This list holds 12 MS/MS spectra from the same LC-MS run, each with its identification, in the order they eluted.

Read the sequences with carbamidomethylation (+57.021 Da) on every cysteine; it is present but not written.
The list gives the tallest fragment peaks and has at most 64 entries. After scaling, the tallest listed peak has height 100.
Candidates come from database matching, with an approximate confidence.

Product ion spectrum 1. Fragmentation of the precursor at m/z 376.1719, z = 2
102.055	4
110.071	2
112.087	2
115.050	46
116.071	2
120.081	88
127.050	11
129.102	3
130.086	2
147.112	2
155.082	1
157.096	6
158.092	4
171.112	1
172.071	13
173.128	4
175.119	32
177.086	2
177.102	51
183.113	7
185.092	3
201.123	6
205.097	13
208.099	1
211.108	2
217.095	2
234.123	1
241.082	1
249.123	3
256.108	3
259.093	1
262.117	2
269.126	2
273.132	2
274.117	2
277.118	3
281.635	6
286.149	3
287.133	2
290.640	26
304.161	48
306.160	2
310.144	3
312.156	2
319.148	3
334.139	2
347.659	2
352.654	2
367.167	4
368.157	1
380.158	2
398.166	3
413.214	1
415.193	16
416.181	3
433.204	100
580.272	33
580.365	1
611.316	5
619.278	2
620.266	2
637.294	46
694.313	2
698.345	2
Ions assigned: 175.119 is y1 +R; 304.161 is y2 +E; 433.204 is y3 +E; 580.272 is y4 +F; 290.640 is y4++; 637.294 is y5 +G; 319.148 is y5++; 694.313 is y6 +G; 347.659 is y6++; 115.050 is b2 +GG; 172.071 is b3 +G; 158.092 is y1-NH3; 286.149 is y2-H2O; 287.133 is y2-NH3; 415.193 is y3-H2O; 416.181 is y3-NH3; 281.635 is y4-H2O++; 619.278 is y5-H2O; 620.266 is y5-NH3; 310.144 is y5-H2O++; 367.167 is precursor-H2O++; 177.102 is internal GF-CO; 205.097 is internal GF; 241.082 is internal EE-H2O; 249.123 is internal FE-CO; 259.093 is internal EE; 262.117 is internal GGF; 277.118 is internal FE; 334.139 is internal GFE; 102.055 is imm E; 112.087 is imm R-NH3; 120.081 is imm F
Leading candidate: GGGFEER
Posterior probability: 0.99
Modified residues: none | Theoretical neutral mass: 750.3297 Da | Backbone bonds with an ion: 6 of 6 | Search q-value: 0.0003 | Stretches of unproven order: none

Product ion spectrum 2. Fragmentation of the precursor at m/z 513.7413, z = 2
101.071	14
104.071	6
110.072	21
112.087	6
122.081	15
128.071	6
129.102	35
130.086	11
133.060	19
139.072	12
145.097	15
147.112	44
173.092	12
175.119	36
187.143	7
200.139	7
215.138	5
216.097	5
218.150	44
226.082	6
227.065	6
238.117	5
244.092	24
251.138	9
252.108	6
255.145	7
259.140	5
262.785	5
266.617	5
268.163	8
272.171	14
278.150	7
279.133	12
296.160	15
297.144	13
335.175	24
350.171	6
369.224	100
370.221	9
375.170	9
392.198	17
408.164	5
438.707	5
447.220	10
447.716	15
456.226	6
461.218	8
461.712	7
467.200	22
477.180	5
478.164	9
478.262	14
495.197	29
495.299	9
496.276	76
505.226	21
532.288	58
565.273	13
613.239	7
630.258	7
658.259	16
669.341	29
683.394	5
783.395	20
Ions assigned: 175.119 is y1 +R; 272.171 is y2 +P; 369.224 is y3 +P; 532.288 is y4 +Y; 669.341 is y5 +H; 335.175 is y5++; 783.395 is y6 +N; 392.198 is y6++; 456.226 is y7++ +Q; 244.092 is b2 +DQ; 495.197 is b4 +NH; 658.259 is b5 +Y; 255.145 is y2-NH3; 447.716 is y7-NH3++; 226.082 is b2-H2O; 227.065 is b2-NH3; 477.180 is b4-H2O; 478.164 is b4-NH3; 216.097 is a2; 467.200 is a4; 505.226 is precursor-NH3++; 252.108 is internal NH; 101.071 is imm Q; 110.072 is imm H; 112.087 is imm R-NH3
Leading candidate: DQNHYPPR
Posterior probability: 0.99
Modified residues: none | Theoretical neutral mass: 1025.4679 Da | Backbone bonds with an ion: 7 of 7 | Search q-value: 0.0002 | Stretches of unproven order: none

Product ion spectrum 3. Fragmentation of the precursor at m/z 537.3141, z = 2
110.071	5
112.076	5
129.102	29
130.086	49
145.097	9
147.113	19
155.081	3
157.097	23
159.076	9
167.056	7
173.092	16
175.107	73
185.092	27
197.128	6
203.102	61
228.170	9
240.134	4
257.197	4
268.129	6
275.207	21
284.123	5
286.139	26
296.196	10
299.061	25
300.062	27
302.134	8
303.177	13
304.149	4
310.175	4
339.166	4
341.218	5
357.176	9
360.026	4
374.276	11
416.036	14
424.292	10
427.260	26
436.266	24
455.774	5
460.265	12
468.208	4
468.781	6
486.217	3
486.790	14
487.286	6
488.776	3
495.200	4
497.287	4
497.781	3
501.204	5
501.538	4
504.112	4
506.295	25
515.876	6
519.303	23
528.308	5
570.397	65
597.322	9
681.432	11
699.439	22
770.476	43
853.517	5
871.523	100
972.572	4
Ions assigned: 147.113 is y1 +K; 275.207 is y2 +K; 374.276 is y3 +V; 570.397 is y5 +PV; 699.439 is y6 +E; 770.476 is y7 +A; 871.523 is y8 +T; 436.266 is y8++; 972.572 is y9 +T; 486.790 is y9++; 203.102 is b2 +TT; 304.149 is b3 +T; 129.102 is y1-H2O; 130.086 is y1-NH3; 257.197 is y2-H2O; 681.432 is y6-H2O; 341.218 is y6-H2O++; 853.517 is y8-H2O; 427.260 is y8-H2O++; 185.092 is b2-H2O; 286.139 is b3-H2O; 357.176 is b4-H2O; 486.217 is b5-H2O; 175.107 is a2; 528.308 is precursor-H2O++; 145.097 is internal TA-CO; 155.081 is internal TA-H2O; 173.092 is internal TA; 197.128 is internal PV; 228.170 is internal VK; 284.123 is internal TAE-H2O; 296.196 is internal PVV; 302.134 is internal TAE; 424.292 is internal PVVK
Leading candidate: TTTAEPVVKK
Posterior probability: 0.99
Modified residues: none | Theoretical neutral mass: 1072.6128 Da | Backbone bonds with an ion: 8 of 9 | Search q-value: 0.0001 | Stretches of unproven order: P6-V7

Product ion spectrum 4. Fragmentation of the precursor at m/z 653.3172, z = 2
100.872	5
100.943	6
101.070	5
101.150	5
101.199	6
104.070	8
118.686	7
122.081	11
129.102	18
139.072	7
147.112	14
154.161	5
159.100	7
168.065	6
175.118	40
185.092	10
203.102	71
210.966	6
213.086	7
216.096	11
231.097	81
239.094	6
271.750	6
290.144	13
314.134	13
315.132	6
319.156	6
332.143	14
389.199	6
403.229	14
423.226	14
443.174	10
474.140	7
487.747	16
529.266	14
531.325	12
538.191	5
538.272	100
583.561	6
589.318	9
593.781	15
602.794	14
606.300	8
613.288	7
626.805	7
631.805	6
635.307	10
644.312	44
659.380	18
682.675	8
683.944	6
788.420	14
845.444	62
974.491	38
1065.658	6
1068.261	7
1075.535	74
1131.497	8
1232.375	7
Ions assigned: 175.118 is y1 +R; 290.144 is y2 +D; 403.229 is y3 +I; 531.325 is y4 +K; 659.380 is y5 +Q; 788.420 is y6 +E; 845.444 is y7 +G; 423.226 is y7++; 974.491 is y8 +E; 487.747 is y8++; 1075.535 is y9 +T; 538.272 is y9++; 602.794 is y10++ +E; 231.097 is b2 +TE; 332.143 is b3 +T; 1131.497 is b10; 529.266 is y9-H2O++; 593.781 is y10-H2O++; 213.086 is b2-H2O; 314.134 is b3-H2O; 443.174 is b4-H2O; 203.102 is a2; 644.312 is precursor-H2O++; 315.132 is internal GEQ; 101.070 is imm Q
Leading candidate: TETEGEQKIDR
Posterior probability: 0.99
Modified residues: none | Theoretical neutral mass: 1304.6208 Da | Backbone bonds with an ion: 10 of 10 | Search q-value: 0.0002 | Stretches of unproven order: none

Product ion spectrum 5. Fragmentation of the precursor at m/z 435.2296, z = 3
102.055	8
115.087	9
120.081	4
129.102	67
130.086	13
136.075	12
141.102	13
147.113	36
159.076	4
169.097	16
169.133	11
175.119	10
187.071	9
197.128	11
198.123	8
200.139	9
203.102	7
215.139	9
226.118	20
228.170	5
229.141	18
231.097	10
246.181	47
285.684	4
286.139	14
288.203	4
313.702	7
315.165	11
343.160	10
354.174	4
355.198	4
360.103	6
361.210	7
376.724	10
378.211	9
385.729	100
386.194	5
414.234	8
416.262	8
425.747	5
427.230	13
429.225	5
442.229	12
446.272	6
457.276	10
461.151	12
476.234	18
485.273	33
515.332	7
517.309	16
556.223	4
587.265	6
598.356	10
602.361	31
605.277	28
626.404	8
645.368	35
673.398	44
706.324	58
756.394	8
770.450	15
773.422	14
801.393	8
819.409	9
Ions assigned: 147.113 is y1 +K; 246.181 is y2 +V; 361.210 is y3 +D; 476.234 is y4 +D; 605.277 is y5 +E; 706.324 is y6 +T; 819.409 is y7 +L; 200.139 is b2 +AK; 315.165 is b3 +D; 485.273 is b5 +AV; 598.356 is b6 +L; 129.102 is y1-H2O; 130.086 is y1-NH3; 228.170 is y2-H2O; 587.265 is y5-H2O; 801.393 is y7-H2O; 457.276 is a5; 429.225 is precursor-H2O+++; 286.139 is internal DAV; 360.103 is internal EDD; 414.234 is internal KDAV; 461.151 is internal TEDD; 102.055 is imm E
Leading candidate: AKDAVLTEDDVK
Posterior probability: 0.99
Modified residues: none | Theoretical neutral mass: 1302.6667 Da | Backbone bonds with an ion: 9 of 11 | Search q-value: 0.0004 | Stretches of unproven order: A1-K2, A4-V5

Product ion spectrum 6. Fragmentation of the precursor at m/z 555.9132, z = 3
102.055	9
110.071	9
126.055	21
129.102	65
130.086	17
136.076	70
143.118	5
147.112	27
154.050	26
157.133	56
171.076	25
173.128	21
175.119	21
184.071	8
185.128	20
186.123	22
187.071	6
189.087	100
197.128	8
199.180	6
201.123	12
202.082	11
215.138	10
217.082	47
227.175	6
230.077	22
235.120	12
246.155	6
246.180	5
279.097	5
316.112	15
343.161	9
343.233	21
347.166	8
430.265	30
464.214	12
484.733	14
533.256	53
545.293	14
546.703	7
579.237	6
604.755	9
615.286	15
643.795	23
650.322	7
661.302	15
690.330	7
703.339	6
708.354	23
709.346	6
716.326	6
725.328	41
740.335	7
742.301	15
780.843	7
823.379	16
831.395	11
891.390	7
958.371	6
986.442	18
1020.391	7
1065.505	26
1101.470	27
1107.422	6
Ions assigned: 147.112 is y1 +K; 246.180 is y2 +V; 343.233 is y3 +P; 430.265 is y4 +S; 545.293 is y5 +D; 708.354 is y6 +Y; 823.379 is y7 +D; 986.442 is y8 +Y; 1101.470 is y9 +D; 615.286 is y10++ +K; 643.795 is y11++ +G; 725.328 is y12++ +Y; 217.082 is b2 +SE; 958.371 is b8; 129.102 is y1-H2O; 130.086 is y1-NH3; 716.326 is y12-H2O++; 780.843 is y13-H2O++; 189.087 is a2; 186.123 is internal GK; 197.128 is internal PV; 279.097 is internal DY; 464.214 is internal YGKD; 102.055 is imm E; 136.076 is imm Y
Leading candidate: SEYGKDYDYDSPVK
Posterior probability: 0.99
Modified residues: none | Theoretical neutral mass: 1664.7206 Da | Backbone bonds with an ion: 12 of 13 | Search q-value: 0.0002 | Stretches of unproven order: S1-E2
Likely interfering peptide: ALEDAVPHQEVQGDR, charge 3, m/z 555.27; its peaks: 175.119 is y1; 185.128 is b2; 347.166 is y3; 703.339 is y6; 831.395 is y7; 1065.505 is y9

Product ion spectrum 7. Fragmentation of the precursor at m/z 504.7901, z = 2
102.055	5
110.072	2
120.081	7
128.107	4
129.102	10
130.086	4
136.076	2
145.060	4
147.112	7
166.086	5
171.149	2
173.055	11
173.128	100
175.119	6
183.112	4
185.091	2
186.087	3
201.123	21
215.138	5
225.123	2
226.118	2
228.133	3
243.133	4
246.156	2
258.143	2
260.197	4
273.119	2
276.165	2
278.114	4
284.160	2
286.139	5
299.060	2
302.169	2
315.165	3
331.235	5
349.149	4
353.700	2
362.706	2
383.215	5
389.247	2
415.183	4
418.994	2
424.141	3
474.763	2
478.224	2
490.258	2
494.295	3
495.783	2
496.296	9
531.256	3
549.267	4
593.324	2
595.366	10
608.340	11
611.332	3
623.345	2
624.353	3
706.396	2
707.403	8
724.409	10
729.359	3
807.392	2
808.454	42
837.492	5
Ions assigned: 147.112 is y1 +K; 260.197 is y2 +L; 331.235 is y3 +A; 494.295 is y4 +Y; 608.340 is y5 +N; 707.403 is y6 +V; 808.454 is y7 +T; 201.123 is b2 +SI; 302.169 is b3 +T; 129.102 is y1-H2O; 130.086 is y1-NH3; 183.112 is b2-H2O; 284.160 is b3-H2O; 173.128 is a2; 495.783 is precursor-H2O++; 215.138 is internal IT; 278.114 is internal NY; 315.165 is internal TVN; 349.149 is internal NYA; 136.076 is imm Y
Leading candidate: SITVNYALK
Posterior probability: 0.99
Modified residues: none | Theoretical neutral mass: 1007.5651 Da | Backbone bonds with an ion: 7 of 8 | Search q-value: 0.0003 | Stretches of unproven order: S1-I2

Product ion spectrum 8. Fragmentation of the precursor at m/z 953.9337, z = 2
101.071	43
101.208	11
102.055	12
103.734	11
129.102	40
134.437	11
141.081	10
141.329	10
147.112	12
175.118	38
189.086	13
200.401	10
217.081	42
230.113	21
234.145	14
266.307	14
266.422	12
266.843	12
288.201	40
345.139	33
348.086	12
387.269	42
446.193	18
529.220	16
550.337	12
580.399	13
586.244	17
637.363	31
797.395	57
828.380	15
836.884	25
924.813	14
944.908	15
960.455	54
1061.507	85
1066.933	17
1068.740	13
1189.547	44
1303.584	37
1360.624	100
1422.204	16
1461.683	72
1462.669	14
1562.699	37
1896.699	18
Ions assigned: 175.118 is y1 +R; 288.201 is y2 +I; 387.269 is y3 +V; 550.337 is y4 +Y; 637.363 is y5 +S; 797.395 is y6 +C; 960.455 is y7 +Y; 1061.507 is y8 +T; 1189.547 is y9 +Q; 1303.584 is y10 +N; 1360.624 is y11 +G; 1461.683 is y12 +T; 1562.699 is y13 +T; 217.081 is b2 +SE; 345.139 is b3 +Q; 446.193 is b4 +T; 836.884 is y14-H2O++; 529.220 is b5-H2O; 586.244 is b6-H2O; 189.086 is a2; 944.908 is precursor-H2O++; 230.113 is internal QT; 101.071 is imm Q; 102.055 is imm E
Leading candidate: SEQTTGNQTYCSYVIR
Posterior probability: 0.99
Modified residues: only the fixed ones | Theoretical neutral mass: 1905.8527 Da | Backbone bonds with an ion: 14 of 15 | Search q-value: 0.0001 | Stretches of unproven order: S1-E2

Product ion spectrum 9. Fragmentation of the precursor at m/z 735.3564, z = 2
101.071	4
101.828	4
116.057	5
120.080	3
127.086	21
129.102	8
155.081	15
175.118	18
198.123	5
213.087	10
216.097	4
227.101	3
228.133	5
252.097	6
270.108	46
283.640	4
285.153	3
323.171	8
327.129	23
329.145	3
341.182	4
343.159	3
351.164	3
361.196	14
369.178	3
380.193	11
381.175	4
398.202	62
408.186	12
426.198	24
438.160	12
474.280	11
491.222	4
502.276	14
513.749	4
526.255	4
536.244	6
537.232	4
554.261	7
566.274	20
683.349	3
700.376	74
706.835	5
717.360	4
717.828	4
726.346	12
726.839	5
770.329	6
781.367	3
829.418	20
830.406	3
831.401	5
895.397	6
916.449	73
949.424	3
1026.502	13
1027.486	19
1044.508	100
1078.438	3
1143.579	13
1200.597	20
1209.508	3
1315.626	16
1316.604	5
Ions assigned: 175.118 is y1 +R; 361.196 is y2 +W; 474.280 is y3 +I; 700.376 is y5 +PE; 829.418 is y6 +E; 916.449 is y7 +S; 1044.508 is y8 +Q; 1143.579 is y9 +V; 1200.597 is y10 +G; 1315.626 is y11 +D; 706.835 is y12++ +P; 155.081 is b2 +GP; 270.108 is b3 +D; 327.129 is b4 +G; 426.198 is b5 +V; 554.261 is b6 +Q; 770.329 is b8 +SE; 683.349 is y5-NH3; 1026.502 is y8-H2O; 1027.486 is y8-NH3; 513.749 is y8-H2O++; 252.097 is b3-H2O; 408.186 is b5-H2O; 536.244 is b6-H2O; 537.232 is b6-NH3; 127.086 is a2; 398.202 is a5; 726.346 is precursor-H2O++; 726.839 is precursor-NH3++; 213.087 is internal PD; 216.097 is internal QS; 227.101 is internal EP; 228.133 is internal VQ; 285.153 is internal GVQ; 369.178 is internal PDGV; 101.071 is imm Q
Leading candidate: GPDGVQSEPEIWR
Posterior probability: 0.99
Modified residues: none | Theoretical neutral mass: 1468.6947 Da | Backbone bonds with an ion: 11 of 12 | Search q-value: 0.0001 | Stretches of unproven order: P9-E10

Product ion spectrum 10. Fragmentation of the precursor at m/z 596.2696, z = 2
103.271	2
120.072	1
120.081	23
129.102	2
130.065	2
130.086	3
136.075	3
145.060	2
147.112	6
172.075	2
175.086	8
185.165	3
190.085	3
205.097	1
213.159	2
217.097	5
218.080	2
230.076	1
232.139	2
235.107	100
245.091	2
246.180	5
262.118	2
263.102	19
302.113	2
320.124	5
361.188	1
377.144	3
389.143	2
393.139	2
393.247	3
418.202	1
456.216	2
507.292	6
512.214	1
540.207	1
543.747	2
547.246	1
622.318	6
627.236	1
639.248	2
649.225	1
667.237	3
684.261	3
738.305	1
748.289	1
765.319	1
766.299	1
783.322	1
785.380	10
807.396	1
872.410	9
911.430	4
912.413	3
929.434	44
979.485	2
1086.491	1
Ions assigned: 147.112 is y1 +K; 246.180 is y2 +V; 393.247 is y3 +F; 507.292 is y4 +N; 622.318 is y5 +D; 785.380 is y6 +Y; 872.410 is y7 +S; 929.434 is y8 +G; 263.102 is b2 +DF; 320.124 is b3 +G; 129.102 is y1-H2O; 130.086 is y1-NH3; 911.430 is y8-H2O; 912.413 is y8-NH3; 456.216 is y8-H2O++; 245.091 is b2-H2O; 302.113 is b3-H2O; 389.143 is b4-H2O; 667.237 is b6-H2O; 235.107 is a2; 145.060 is internal GS; 205.097 is internal FG; 230.076 is internal DN; 262.118 is internal NF; 361.188 is internal NFV; 377.144 is internal DNF; 393.139 is internal YDN; 540.207 is internal YDNF; 120.081 is imm F; 136.075 is imm Y
Leading candidate: DFGSYDNFVK
Posterior probability: 0.99
Modified residues: none | Theoretical neutral mass: 1190.5244 Da | Backbone bonds with an ion: 8 of 9 | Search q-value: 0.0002 | Stretches of unproven order: D1-F2

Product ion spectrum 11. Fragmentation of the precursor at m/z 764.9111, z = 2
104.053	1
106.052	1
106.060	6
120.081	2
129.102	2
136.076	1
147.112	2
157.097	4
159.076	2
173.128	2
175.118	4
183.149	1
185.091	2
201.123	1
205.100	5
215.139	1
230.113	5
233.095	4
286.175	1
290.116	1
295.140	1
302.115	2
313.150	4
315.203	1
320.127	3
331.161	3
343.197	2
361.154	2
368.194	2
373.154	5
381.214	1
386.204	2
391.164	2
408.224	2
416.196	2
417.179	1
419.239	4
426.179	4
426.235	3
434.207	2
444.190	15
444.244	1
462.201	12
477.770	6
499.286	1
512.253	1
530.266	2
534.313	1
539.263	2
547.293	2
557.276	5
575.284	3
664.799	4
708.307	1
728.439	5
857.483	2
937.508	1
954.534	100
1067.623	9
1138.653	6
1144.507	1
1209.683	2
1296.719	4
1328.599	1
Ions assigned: 175.118 is y1 +R; 728.439 is y7; 857.483 is y8 +E; 954.534 is y9 +P; 477.770 is y9++; 1067.623 is y10 +I; 534.313 is y10++; 1138.653 is y11 +A; 1209.683 is y12 +A; 1296.719 is y13 +S; 233.095 is b2 +TM; 320.127 is b3 +S; 391.164 is b4 +A; 462.201 is b5 +A; 575.284 is b6 +I; 937.508 is y9-NH3; 302.115 is b3-H2O; 373.154 is b4-H2O; 444.190 is b5-H2O; 557.276 is b6-H2O; 205.100 is a2; 434.207 is a5; 547.293 is a6; 129.102 is internal GV-CO; 157.097 is internal GV; 159.076 is internal SA; 230.113 is internal SAA; 290.116 is internal MSA; 343.197 is internal SAAI; 361.154 is internal MSAA; 104.053 is imm M
Leading candidate: TMSAAIPEGVQVAVR
Posterior probability: 0.99
Modified residues: none | Theoretical neutral mass: 1527.8079 Da | Backbone bonds with an ion: 8 of 14 | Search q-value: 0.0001 | Stretches of unproven order: T1-M2, G9-V14

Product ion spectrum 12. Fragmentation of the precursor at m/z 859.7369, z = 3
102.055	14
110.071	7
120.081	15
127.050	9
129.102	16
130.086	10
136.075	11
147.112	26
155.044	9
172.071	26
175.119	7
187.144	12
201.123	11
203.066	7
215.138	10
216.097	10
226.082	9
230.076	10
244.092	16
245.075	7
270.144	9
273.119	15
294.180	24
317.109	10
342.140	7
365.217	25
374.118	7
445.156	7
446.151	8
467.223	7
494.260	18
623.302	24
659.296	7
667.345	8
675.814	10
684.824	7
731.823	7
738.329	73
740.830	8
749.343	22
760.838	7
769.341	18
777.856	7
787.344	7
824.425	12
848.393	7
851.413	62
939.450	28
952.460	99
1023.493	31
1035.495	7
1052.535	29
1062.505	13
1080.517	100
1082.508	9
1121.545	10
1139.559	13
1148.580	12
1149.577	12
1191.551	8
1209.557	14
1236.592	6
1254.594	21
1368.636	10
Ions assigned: 147.112 is y1 +K; 294.180 is y2 +F; 365.217 is y3 +A; 494.260 is y4 +E; 623.302 is y5 +E; 738.329 is y6 +D; 851.413 is y7 +L; 952.460 is y8 +T; 1023.493 is y9 +A; 1080.517 is y10 +G; 1209.557 is y11 +E; 172.071 is b2 +GN; 273.119 is b3 +T; 824.425 is b8; 939.450 is b9 +D; 1052.535 is b10 +L; 1139.559 is b11 +S; 1254.594 is b12 +D; 1368.636 is b13 +N; 684.824 is b13++; 749.343 is b14++ +E; 777.856 is b15++ +G; 129.102 is y1-H2O; 130.086 is y1-NH3; 1062.505 is y10-H2O; 1191.551 is y11-H2O; 155.044 is b2-NH3; 342.140 is b4-H2O; 1236.592 is b12-H2O; 675.814 is b13-H2O++; 740.830 is b14-NH3++; 769.341 is b15-NH3++; 187.144 is internal LT-CO; 201.123 is internal SL; 203.066 is internal SD; 215.138 is internal LT; 216.097 is internal NT; 226.082 is internal NE-H2O; 230.076 is internal DN; 244.092 is internal NE; 245.075 is internal DE; 317.109 is internal SDN; 374.118 is internal DEE; 445.156 is internal DEEA; 446.151 is internal SDNE; 467.223 is internal THLD; 102.055 is imm E; 110.071 is imm H; 120.081 is imm F
Leading candidate: GNTSLTHLDLSDNEGATLDEEAFK
Posterior probability: 0.99
Modified residues: none | Theoretical neutral mass: 2576.1878 Da | Backbone bonds with an ion: 18 of 23 | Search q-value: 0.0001 | Stretches of unproven order: G1-N2, S4-L8

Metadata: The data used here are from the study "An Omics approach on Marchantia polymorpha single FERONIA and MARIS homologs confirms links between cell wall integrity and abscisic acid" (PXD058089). The sample was prepared from Marchantia polymorpha. Experimental condition: run type: fraction series; material: thallus with rhizoids; pooled conditions: Tak-1, Tak-2, Mpfer-1, Mpmri-1; extract: strong cation exchange fractionation; fraction: SCX fraction 6. The peptides come from proteins digested with trypsin. The peptide ions were fragmented by HCD; the mass spectrometer was Q Exactive Plus.